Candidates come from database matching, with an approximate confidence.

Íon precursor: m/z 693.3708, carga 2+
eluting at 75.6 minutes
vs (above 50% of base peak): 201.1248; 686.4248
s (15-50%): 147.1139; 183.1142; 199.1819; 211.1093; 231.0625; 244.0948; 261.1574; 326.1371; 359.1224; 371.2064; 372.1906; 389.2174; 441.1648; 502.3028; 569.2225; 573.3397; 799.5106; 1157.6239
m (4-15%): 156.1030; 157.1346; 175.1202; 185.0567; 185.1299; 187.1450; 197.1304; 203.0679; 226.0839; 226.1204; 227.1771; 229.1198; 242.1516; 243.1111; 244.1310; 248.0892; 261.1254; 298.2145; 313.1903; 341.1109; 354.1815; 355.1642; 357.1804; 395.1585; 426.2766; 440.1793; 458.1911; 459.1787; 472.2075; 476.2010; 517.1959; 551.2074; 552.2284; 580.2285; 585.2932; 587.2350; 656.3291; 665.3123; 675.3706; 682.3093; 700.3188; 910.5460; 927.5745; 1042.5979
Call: EVDDQILAIQNK - firm, 99%
Error: +5.2 ppm
Cleavages seen: 10 of 11
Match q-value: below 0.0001
Protein match: Tubulin beta chain (A0A8R2C7A0)
Residues: 325-336
Protein's organism: Bombyx mori
Residues whose order the peaks leave open: E1-V2
Peak identities: 147.1139 -> y1 | 157.1346 -> internal LA-CO | 185.1299 -> internal LA | 199.1819 -> internal IL-CO | 201.1248 -> a2 | 203.0679 -> internal DD-CO | 211.1093 -> b2-H2O | 227.1771 -> internal IL | 229.1198 -> b2 | 231.0625 -> internal DD | 242.1516 -> internal QI | 243.1111 -> internal QN | 244.0948 -> internal DQ | 244.1310 -> y2-NH3 | 261.1574 -> y2 | 298.2145 -> internal ILA | 313.1903 -> internal AIQ | 326.1371 -> b3-H2O | 357.1804 -> internal DQI | 359.1224 -> internal DDQ | 371.2064 -> y3-H2O | 372.1906 -> y3-NH3 | 389.2174 -> y3 | 426.2766 -> internal QILA | 441.1648 -> b4-H2O | 458.1911 -> internal VDDQ | 459.1787 -> b4 | 472.2075 -> internal DDQI | 502.3028 -> y4 | 569.2225 -> b5-H2O | 573.3397 -> y5 | 587.2350 -> b5 | 682.3093 -> b6-H2O | 686.4248 -> y6 | 700.3188 -> b6 | 799.5106 -> y7 | 910.5460 -> y8-NH3 | 927.5745 -> y8 | 1042.5979 -> y9 | 1157.6239 -> y10

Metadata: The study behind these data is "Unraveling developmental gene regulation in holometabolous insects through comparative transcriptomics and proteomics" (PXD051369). Species: Bombyx mori. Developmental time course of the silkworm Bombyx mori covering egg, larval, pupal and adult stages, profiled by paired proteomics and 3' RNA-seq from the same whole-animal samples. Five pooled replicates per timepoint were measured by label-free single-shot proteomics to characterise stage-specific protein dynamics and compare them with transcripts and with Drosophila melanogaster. Conditions of this sample: material: whole animal; time: egg, freshly laid (white); stage: egg. Digestion protease: trypsin. Instrument = Orbitrap Exploris 480; fragmentation = HCD.